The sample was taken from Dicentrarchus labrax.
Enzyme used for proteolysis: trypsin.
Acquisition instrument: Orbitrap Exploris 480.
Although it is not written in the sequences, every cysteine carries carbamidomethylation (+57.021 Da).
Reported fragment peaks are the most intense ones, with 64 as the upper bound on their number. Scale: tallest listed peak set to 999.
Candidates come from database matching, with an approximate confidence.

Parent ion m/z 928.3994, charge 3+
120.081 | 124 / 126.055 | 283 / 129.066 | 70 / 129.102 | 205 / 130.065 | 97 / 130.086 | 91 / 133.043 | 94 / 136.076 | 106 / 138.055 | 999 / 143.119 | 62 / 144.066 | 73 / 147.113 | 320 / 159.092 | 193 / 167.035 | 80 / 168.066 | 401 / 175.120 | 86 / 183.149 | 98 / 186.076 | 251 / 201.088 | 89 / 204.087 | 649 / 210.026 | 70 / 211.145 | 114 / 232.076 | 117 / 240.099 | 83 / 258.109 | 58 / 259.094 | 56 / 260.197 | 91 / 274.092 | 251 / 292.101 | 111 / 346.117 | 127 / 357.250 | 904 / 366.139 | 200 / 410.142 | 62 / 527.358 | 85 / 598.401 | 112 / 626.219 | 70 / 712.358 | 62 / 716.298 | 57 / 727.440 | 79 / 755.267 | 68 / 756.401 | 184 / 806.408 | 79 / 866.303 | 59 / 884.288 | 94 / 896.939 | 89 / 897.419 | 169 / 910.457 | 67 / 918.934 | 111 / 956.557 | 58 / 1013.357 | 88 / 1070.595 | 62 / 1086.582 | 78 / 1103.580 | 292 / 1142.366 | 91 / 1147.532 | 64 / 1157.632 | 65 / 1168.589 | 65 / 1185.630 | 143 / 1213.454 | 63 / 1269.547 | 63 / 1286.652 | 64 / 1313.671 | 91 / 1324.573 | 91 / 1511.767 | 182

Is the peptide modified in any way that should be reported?
Yep: oxidation on M3.

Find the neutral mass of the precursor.
Take the m/z, subtract 1.00728, multiply what remains by 3, and you get 2782.176 Da.

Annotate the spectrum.
147.11 y1, 260.20 y2, 357.25 y3, 527.36 y5, 598.40 y6, 727.44 y7, 956.56 y9, 1070.60 y10, 1185.63 y11, 1313.67 y12, 410.14 b3, 626.22 b5, 755.27 b6, 884.29 b7, 1013.36 b8, 1142.37 b9, 1213.45 b10, 129.10 y1-H2O, 130.09 y1-NH3, 1168.59 y11-NH3, 712.36 y13-H2O^2+, 866.30 b7-H2O, 240.10 int. EAG-H2O, 258.11 int. EAG, 120.08 immonium F

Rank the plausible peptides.
FDM(ox)SEEEEEAEQQDNTQEAGIPLK, confident, 99%

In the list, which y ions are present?
y1, y2, y3, y5, y6, y7, y9, y10, y11 and y12.

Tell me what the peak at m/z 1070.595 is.
Ion: y10. m/z: 1070.595. Corresponds to the last 10 residues (NTQEAGIPLK), charge 1+.

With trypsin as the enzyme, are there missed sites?
No missed sites.